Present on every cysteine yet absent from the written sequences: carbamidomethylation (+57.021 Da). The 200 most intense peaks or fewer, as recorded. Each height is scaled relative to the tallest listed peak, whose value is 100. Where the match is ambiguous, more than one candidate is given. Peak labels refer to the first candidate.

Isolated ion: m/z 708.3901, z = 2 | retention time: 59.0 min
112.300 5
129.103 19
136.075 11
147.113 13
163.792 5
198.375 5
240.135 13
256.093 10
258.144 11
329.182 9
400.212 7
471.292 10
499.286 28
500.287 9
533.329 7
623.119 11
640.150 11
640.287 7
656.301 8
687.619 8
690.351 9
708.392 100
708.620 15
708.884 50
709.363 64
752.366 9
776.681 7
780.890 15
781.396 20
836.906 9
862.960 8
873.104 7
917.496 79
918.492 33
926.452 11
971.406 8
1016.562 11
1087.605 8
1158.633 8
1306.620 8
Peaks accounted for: y1-H2O 129.103, y1 147.113, b2-H2O 240.135, b2 258.144, b3 329.182, a5 471.292, b5 499.286, b5 13C 500.287, y5 533.329, parent^2 708.392, y9 917.496, y9 13C 918.492, y10 1016.562, y11 1087.605, y12 1158.633
Sequences that fit: {"KEAAVPATDTATIK": "probable"}
Modifications: none
Chemical formula: C61H106N16O22
Matched intensity: 52%
Backbone bonds with an ion: 6 of 13
Protein match: Protein KRI1 (KRI1, P42846)
Location: 17-30
Organism: Saccharomyces cerevisiae
Stretches of unproven order: K1-E2, P6-D9, T10-I13

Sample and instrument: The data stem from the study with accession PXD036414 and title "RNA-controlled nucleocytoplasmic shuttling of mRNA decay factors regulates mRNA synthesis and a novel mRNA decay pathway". Species of origin: Saccharomyces cerevisiae. Recorded for this sample: treatment: anti-FLAG pull-down (bait Xrn1-FLAG); extract: SDS-PAGE in-gel tryptic digest. For digestion, trypsin was used. The spectra come from Q Exactive, and fragmentation was by HCD.